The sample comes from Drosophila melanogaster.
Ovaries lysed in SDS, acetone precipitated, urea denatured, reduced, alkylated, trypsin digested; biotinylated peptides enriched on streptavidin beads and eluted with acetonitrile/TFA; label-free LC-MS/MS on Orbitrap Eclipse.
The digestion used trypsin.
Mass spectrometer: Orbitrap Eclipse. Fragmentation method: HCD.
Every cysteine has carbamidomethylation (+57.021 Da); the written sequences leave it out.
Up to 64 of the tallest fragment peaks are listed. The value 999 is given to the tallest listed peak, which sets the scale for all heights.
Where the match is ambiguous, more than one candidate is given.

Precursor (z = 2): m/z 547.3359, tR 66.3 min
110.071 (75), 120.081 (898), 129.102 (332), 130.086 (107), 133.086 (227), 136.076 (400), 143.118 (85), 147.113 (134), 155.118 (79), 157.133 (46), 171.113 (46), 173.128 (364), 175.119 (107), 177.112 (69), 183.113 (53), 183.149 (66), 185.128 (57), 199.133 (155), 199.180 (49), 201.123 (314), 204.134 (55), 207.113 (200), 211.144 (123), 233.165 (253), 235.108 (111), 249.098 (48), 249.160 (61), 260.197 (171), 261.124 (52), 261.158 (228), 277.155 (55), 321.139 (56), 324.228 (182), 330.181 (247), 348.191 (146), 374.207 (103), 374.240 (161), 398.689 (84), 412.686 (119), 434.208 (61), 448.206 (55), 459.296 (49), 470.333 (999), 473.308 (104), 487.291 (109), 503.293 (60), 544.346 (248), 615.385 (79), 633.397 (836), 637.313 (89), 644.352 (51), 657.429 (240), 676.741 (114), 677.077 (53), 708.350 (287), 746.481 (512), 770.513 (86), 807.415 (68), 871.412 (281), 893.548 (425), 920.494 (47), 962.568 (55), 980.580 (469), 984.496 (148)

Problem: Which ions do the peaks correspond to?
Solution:
147.113  y(1) +K
260.197  y(2) +L
470.333  y(4) +PL
633.397  y(5) +Y
746.481  y(6) +L
893.548  y(7) +F
980.580  y(8) +S
201.123  b(2) +LS
348.191  b(3) +F
129.102  y(1)-H2O
130.086  y(1)-NH3
962.568  y(8)-H2O
183.113  b(2)-H2O
330.181  b(3)-H2O
173.128  a(2)
183.149  PL-CO internal
207.113  SF-CO internal
211.144  PL internal
235.108  SF internal
249.160  LY-CO internal
261.124  YP internal
277.155  LY internal
324.228  PLL internal
374.207  LYP internal
487.291  LYPL internal
120.081  imm F
136.076  imm Y

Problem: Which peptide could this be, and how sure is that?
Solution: {"LSFLYPLLK": "99%"}
Probably co-isolated: M[Oxidation]RYVAAYLLAVLGGK, charge 3, m/z 547.64; its peaks: y(2) 204.134, y(3) 261.158, y(4) 374.240, y(5) 473.308, y(6) 544.346, b(5) 637.313, y(7) 657.429, b(6) 708.350, y(8) 770.513, b(7) 871.412, b(8) 984.496